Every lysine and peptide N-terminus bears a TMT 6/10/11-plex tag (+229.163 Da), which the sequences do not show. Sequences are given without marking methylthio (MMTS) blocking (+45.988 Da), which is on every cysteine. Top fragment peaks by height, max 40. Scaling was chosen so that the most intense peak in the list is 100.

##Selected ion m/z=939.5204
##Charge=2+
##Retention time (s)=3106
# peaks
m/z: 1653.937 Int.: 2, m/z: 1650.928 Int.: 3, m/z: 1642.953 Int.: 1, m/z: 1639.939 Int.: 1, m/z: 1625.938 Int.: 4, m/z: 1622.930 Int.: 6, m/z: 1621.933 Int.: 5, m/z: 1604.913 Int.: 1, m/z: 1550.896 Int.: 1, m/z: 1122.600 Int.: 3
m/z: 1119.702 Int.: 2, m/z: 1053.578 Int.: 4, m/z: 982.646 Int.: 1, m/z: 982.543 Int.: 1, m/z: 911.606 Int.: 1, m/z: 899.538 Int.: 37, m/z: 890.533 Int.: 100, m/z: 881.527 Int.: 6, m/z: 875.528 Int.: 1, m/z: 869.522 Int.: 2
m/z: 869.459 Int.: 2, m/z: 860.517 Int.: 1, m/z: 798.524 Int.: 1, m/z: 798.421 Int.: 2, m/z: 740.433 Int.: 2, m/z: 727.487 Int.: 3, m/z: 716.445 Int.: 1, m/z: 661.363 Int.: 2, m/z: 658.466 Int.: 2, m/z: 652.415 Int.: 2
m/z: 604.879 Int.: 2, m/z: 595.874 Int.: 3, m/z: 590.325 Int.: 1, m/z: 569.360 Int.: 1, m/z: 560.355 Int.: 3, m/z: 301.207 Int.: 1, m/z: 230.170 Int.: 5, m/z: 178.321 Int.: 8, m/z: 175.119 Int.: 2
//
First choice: AKS(+79.97)ALAHALQSSR
Match confidence: very high, 99%
Formula: C72[13C]8H139N22[15N]2O25P | Precursor mass error: -1.5 ppm | Matched intensity: 64% | Source protein: Myosin-1 (Myh1, Q5SX40) | Species: Mus musculus | Neutral mass: 1877.026 Da | Stretches of unproven order: L9-S12
Explained peaks:
ion	m/z
y1	175.12
y5	590.33
y6	661.36
y7	798.42
y8	869.46
y9	982.54
y10	1053.58
b1	301.21
b2	658.47
y11-H3PO4	1122.60
y12-H3PO4 2+	740.43
b3-H3PO4	727.49
b4-H3PO4	798.52
b5-H3PO4	911.61
b6-H3PO4	982.65
b7-H3PO4	1119.70
b7-H3PO4 2+	560.36
b8-H3PO4 2+	595.87
b9-H3PO4 2+	652.42
b10-H3PO4 2+	716.45
parent-H3PO4 2+	890.53
cleaved tag	230.17

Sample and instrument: The sample originates from Mus musculus. Sample conditions: strain: C57BL/6J; material: quadriceps muscle; extract: TiO2 phosphopeptide enrichment (acetyl-lysine flow-through); sex: female; mixed groups: young, aged, aged + Corylin, pooled reference. Proteins were subjected to digestion with trypsin. Instrument = Orbitrap Fusion Lumos.